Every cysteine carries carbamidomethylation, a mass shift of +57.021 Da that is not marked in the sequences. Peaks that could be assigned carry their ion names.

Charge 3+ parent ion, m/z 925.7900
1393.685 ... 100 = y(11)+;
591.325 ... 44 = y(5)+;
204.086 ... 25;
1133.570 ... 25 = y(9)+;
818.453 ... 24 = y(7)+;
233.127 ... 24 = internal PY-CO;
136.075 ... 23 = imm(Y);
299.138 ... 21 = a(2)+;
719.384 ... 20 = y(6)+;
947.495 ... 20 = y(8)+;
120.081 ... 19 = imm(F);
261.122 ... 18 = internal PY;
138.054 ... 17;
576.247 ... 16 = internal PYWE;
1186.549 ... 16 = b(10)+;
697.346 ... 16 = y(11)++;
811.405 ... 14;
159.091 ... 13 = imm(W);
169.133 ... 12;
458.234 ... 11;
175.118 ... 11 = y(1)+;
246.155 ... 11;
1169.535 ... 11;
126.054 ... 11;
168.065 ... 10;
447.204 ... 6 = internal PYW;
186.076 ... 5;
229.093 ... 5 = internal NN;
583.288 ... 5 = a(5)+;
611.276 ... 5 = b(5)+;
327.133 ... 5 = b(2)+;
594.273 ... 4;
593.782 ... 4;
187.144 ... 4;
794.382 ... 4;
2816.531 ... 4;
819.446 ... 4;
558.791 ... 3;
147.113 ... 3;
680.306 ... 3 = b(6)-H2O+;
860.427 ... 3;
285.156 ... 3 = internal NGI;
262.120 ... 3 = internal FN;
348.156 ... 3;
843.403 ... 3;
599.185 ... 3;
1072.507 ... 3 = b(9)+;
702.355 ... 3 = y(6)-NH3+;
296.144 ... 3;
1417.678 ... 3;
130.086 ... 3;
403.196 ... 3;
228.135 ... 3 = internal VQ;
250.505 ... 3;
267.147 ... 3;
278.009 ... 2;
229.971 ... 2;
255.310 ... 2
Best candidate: YYNGISLFNNPVPYWEVQPATFR
Assignment confidence: 99%
Mods: none; Mass error: -0.4 ppm; From protein: Biglycan (BGN, P21810); Organism: Homo sapiens; Neutral mass: 2774.348 Da; Order not shown by the fragments: N3-I5, S6-N9, P11-V12, P13-Y14, P19-F22

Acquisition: Organism: Homo sapiens. Sample details: material: urine; clinical group: healthy; extract: protein fraction (ultrafiltration retentate, digested); fraction: fraction 3-5; method: LC-MS/MS, Q Exactive. The technique used to fragment the peptides was HCD.